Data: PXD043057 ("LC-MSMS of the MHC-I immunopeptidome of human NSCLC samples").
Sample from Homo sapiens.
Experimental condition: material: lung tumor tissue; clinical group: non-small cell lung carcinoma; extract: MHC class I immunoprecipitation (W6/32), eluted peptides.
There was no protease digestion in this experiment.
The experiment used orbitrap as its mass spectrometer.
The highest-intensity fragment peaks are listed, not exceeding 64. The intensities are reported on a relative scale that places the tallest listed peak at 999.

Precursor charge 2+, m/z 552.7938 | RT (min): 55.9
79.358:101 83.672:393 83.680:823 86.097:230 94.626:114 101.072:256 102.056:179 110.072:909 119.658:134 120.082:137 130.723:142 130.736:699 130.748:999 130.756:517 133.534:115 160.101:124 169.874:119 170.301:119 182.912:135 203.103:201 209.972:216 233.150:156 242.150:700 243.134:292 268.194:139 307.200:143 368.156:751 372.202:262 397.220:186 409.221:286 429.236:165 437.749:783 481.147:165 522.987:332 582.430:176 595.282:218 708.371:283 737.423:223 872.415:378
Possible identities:
  TEHINIHQL - 99%
Mods: none; Elemental formula: C48H77N15O15; Error: +0.6 ppm; Intensity explained: 44%; From protein: Hematopoietic lineage cell-specific protein (HCLS1, P14317); Position in protein: 49-57; Organism: Homo sapiens; Neutral mass: 1103.573 Da; Stretches of unproven order: T1-E2, I4-N5, H7-L9
Peaks accounted for: 86.097: immonium L/I | 101.072: immonium Q | 102.056: immonium E | 110.072: immonium H | 203.103: a2+ | 242.150: y2-H2O+ | 243.134: y2-NH3+ | 368.156: b3+ | 397.220: y3+ | 429.236: y7-NH3++ | 437.749: y7++ | 595.282: b5+ | 708.371: b6+ | 737.423: y6+